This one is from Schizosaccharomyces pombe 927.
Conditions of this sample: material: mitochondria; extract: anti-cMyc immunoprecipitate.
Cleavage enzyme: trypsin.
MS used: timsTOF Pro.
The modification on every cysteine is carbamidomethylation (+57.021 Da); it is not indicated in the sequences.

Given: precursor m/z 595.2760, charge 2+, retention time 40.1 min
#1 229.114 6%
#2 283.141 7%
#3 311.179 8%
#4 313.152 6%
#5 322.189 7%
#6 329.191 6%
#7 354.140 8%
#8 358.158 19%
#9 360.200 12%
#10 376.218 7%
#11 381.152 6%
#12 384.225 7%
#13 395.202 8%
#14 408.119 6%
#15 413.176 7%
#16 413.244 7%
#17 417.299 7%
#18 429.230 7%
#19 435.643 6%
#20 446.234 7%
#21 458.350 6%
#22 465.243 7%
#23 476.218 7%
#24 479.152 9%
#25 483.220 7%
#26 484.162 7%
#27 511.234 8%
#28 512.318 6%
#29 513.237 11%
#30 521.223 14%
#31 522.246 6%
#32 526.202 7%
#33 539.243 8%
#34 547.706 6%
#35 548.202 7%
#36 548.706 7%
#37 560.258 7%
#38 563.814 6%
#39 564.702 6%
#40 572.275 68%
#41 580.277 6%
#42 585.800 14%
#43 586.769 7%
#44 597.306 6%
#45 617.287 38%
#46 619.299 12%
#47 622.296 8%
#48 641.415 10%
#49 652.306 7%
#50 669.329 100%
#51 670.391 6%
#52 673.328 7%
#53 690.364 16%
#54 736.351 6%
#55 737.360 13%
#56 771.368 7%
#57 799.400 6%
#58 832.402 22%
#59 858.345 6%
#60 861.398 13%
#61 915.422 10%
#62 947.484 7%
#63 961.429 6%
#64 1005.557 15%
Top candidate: LDEYPPDANR (99%)
Modifications: none | Chemical formula: C51H76N14O19 | Theoretical neutral mass: 1188.5411 Da | From protein: GPI transamidase component PIG-T homolog (gpi16, O94380) | Protein's organism: Schizosaccharomyces pombe | Residues whose order the peaks leave open: L1-D2, P6-D7, A8-R10
Labelled peaks:
- b2, 229.114
- b3, 358.158
- y3, 360.200
- b4, 521.223
- y5, 572.275
- p-NH3 2+, 586.769
- y6-NH3, 652.306
- y6, 669.329
- y7, 832.402
- y8, 961.429